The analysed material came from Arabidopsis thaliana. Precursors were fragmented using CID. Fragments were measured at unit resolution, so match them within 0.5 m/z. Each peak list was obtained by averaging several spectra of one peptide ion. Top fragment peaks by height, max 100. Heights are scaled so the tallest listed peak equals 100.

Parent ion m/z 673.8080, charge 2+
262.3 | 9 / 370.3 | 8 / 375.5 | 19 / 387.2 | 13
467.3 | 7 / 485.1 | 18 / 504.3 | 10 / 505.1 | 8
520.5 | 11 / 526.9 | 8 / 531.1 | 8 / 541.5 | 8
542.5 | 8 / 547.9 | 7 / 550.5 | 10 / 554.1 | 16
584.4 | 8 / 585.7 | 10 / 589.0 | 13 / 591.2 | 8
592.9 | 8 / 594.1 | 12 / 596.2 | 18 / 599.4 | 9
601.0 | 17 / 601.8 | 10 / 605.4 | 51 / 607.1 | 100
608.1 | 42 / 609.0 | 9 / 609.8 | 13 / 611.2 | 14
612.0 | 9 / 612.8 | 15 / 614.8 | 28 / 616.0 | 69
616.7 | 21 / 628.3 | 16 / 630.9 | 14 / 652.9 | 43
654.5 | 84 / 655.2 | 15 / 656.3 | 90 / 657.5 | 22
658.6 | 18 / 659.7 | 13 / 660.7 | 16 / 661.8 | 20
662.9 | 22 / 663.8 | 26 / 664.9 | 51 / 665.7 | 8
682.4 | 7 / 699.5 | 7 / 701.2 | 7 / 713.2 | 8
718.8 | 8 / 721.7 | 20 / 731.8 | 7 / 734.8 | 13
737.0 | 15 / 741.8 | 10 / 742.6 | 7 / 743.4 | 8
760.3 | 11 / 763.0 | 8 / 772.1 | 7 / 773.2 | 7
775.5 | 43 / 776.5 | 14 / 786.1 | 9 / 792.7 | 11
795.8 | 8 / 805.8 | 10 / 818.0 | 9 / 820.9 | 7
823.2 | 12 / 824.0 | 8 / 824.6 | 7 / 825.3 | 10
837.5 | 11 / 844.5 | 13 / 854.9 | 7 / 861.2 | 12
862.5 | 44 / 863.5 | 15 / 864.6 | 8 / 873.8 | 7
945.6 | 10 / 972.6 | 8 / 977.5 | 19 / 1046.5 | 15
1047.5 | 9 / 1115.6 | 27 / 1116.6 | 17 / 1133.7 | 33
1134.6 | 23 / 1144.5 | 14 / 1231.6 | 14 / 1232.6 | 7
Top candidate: [Dimethyl]-SSS[Phospho]DSGLTELSK[Dimethyl]
Match confidence: medium
Other possibilities: [Dimethyl]-SS[Phospho]SDSGLTELSK[Dimethyl] [very low]
Localization is not certain.
Source protein: Probable xyloglucan glycosyltransferase 6 (CSLC6, Q9SRT3); Organism: Arabidopsis thaliana
Annotation for the first candidate: y2 = 262.3 | b3 = 370.3 | b4-H3PO4 = 387.2 | b4-H2O = 467.3 | b4 = 485.1 | y4 = 504.3 | b5-H2O = 554.1 | y5 = 605.4 | b6-H2O = 611.2 | parent-H2O²⁺ = 664.9 | y7 = 775.5 | y7 M+1 = 776.5 | b8-H2O = 825.3 | y8 = 862.5 | y8 M+1 = 863.5 | y9 = 977.5 | y10-H3PO4 = 1046.5 | y10-H3PO4 M+1 = 1047.5 | y11-H3PO4 = 1133.7 | y11-H3PO4 M+1 = 1134.6 | y10 = 1144.5 | y11 = 1231.6 | y11 M+1 = 1232.6